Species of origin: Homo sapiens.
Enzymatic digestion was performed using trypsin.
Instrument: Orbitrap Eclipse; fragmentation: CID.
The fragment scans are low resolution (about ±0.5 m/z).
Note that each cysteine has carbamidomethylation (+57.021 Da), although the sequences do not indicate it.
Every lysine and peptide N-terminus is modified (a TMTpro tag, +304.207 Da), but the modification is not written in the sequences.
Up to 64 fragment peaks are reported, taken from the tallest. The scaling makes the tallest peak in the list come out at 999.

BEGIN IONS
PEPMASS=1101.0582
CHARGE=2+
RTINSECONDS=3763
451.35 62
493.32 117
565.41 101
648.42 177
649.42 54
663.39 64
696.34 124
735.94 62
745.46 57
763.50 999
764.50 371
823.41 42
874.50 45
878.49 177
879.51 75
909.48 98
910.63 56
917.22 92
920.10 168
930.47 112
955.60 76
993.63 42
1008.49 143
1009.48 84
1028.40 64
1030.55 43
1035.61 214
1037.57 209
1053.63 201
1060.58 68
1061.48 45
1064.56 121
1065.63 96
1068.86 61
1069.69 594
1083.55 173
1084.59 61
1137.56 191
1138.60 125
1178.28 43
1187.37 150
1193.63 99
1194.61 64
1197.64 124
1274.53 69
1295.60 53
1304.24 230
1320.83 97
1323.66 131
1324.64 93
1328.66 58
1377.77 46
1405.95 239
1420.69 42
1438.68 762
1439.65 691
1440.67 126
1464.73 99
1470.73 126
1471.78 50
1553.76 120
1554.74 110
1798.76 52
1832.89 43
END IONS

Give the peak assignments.
y(1) 451.35, y(3) 565.41, b(3) or y(4)-H2O 648.42, y(5)-H2O 745.46, y(5) 763.50, y(5) isotope 764.50, y(6) 878.49, y(6) isotope 879.51, b(5) 909.48, b(5) isotope 910.63, b(6) 1008.49, b(6) isotope 1009.48, y(7) 1064.56, y(7) isotope 1065.63, b(7) 1137.56, b(7) isotope 1138.60, y(8) 1193.63, y(8) isotope 1194.61, a(8) 1295.60, b(8) 1323.66, b(8) isotope 1324.64, b(9)-H2O 1420.69, b(9) 1438.68, b(9) isotope 1439.65, y(11) 1553.76, y(11) isotope 1554.74

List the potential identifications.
{"VEDTCVEWDPTGGK": 0.99}

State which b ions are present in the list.
b5, b6, b7, b8 and b9.

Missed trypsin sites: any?
Missed cleavages: none.

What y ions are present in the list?
y1, y3, y5, y6, y7, y8 and y11.